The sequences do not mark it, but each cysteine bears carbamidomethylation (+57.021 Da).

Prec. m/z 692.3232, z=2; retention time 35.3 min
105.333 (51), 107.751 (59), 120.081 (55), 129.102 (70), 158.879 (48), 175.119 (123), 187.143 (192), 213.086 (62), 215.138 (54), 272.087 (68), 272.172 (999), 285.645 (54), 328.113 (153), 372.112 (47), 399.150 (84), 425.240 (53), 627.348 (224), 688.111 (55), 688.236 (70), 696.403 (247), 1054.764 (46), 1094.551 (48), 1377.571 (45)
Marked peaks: 175.119 = y1 +R, 272.172 = y2 +P, 696.403 = y6, 1094.551 = y10, 688.236 = b7, 272.087 = b3-H2O, 213.086 = internal DP, 328.113 = internal DPD, 399.150 = internal PDDA, 425.240 = internal PVLD
Peptide: SSDPDDAPVLDPR 90%
Modifications: none | Chemical formula: C57H90N16O24 | Error: +0.3 ppm | Bonds covered: 4 of 12 | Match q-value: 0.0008 | Taxon: Aspergillus brasiliensis | Observed mass: 1382.632 Da | Order not fixed by the main ion series: S1-D3, P4-A7, P8-D11

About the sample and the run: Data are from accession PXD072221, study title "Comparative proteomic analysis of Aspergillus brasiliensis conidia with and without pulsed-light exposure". Source organism: Aspergillus brasiliensis CBS 101740. Recorded for this sample: strain: CBS 101740; material: conidia; treatment: untreated control; dose: 0 J/cm2. Digested with trypsin. The peptides were measured on Q Exactive HF.